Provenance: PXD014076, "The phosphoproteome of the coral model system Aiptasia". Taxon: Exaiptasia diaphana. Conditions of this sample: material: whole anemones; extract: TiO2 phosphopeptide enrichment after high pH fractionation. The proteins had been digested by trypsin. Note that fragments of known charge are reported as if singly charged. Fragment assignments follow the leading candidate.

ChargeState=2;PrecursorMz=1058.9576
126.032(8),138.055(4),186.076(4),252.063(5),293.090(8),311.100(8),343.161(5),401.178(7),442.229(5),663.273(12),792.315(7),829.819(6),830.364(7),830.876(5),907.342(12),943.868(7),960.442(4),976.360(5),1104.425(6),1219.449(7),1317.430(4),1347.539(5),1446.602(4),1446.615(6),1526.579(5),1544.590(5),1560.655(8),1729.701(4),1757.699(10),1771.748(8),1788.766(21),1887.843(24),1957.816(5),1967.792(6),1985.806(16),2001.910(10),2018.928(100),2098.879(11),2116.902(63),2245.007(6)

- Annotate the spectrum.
  int NVE 343.161
b3 401.178
int VNVE 442.229
b5 663.273
b6 792.315
b13 2+ 829.819
b14-H3PO4 2+ 830.364
b7 907.342
b15 2+ 943.868
b8-H3PO4 976.360
b9-H3PO4 1104.425
b10-H3PO4 1219.449
b10 1317.430
b11-H3PO4 1347.539
b12-H3PO4 1446.615
b12-H2O 1526.579
b12 1544.590
b13-H3PO4 1560.655
a14 1729.701
b14 1757.699
b15-H3PO4 1788.766
b16-H3PO4 1887.843
a16 1957.816
b16-H2O 1967.792
b16 1985.806
precursor 2116.902

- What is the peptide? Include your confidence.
  1. REDFDEDS(ph)QDKVNVEVI 99%

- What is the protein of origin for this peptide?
  G-protein coupled receptors family 1 profile domain-containing protein (A0A913XQE4), residues 324 to 340.

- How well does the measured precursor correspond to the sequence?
  We calculate m/z 1058.9572, so the error is +0.4 ppm.

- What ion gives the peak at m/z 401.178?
  What appears at m/z 401.178 is b3, namely the first 3 residues (RED), charge 1+.

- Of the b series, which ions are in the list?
  b3, b5, b6, b7, b10, b12, b13, b14, b15 and b16.